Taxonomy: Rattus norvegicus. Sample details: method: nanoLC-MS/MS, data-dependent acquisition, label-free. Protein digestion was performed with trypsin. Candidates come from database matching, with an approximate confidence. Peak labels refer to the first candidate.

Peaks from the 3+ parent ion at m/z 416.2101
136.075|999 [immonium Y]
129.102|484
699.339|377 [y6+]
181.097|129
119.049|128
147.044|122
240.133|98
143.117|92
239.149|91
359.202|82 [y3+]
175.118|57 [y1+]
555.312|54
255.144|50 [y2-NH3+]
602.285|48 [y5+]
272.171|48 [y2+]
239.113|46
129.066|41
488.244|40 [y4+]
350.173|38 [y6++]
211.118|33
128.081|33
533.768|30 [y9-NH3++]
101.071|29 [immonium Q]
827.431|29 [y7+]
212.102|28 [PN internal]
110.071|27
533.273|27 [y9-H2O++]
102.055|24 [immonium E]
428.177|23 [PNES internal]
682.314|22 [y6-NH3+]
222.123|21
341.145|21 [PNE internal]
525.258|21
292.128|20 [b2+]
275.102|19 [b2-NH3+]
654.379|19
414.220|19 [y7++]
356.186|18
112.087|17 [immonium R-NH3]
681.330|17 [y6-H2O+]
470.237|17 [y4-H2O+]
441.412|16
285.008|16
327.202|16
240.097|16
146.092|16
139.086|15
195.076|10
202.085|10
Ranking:
* YQQKPNESPR	near certain
PTMs: none
Formula: C53H83N17O18
Calculated monoisotopic mass: 1245.6102 Da
Share of listed intensity explained: 57%
Peptide ends: one end was not made by the enzyme